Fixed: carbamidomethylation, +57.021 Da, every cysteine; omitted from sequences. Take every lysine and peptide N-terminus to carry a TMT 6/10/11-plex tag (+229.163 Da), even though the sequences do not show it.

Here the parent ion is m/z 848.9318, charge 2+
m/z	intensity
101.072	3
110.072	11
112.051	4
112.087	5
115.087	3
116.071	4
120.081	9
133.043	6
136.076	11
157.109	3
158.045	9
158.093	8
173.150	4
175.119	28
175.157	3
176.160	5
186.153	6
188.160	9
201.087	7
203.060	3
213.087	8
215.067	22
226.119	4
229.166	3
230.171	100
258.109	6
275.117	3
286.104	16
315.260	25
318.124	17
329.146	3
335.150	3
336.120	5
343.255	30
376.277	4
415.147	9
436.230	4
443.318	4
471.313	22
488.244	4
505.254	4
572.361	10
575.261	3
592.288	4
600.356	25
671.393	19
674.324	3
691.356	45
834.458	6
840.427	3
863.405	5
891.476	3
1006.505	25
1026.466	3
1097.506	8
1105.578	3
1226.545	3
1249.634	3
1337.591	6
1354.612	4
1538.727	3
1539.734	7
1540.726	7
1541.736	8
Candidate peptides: {"IQEAYGDVSGLCR": 0.99}
Precursor error: +2.2 ppm
Intensity explained: 73%
Bonds covered: 12 of 12
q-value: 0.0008
Species: Mus musculus
Neutral mass: 1695.849 Da
Peak annotations: 101.072 Imm-Q; 112.087 Imm-R-NH3; 133.043 Imm-C(cam); 136.076 Imm-Y; 157.109 y1-H2O; 158.093 y1-NH3; 175.119 y1; 201.087 EA internal; 230.171 cleaved tag; 258.109 QE internal; 315.260 a1; 318.124 y2-NH3; 329.146 QEA internal; 335.150 y2; 336.120 YGD internal; 343.255 b1; 443.318 a2; 471.313 b2; 505.254 y4; 572.361 a3; 575.261 y5-NH3; 592.288 y5; 600.356 b3; 671.393 b4; 674.324 y6-NH3; 691.356 y6; 834.458 b5; 863.405 y8; 891.476 b6; 1006.505 b7; 1026.466 y9; 1097.506 y10; 1105.578 b8; 1226.545 y11; 1249.634 b10; 1337.591 y12-NH3; 1354.612 y12

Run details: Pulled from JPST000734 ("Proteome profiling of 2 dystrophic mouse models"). Sampled organism(s): Mus musculus. Conditions of this sample: strain: C57BL/6 background; material: tibialis anterior muscle; health: mixed: healthy and Duchenne muscular dystrophy models; multiplexed genotypes: wild type, mdx, mdx52 (3 mice each); fraction: IEF fraction 33. The peptides come from proteins digested with trypsin. Acquisition: HCD on Q Exactive.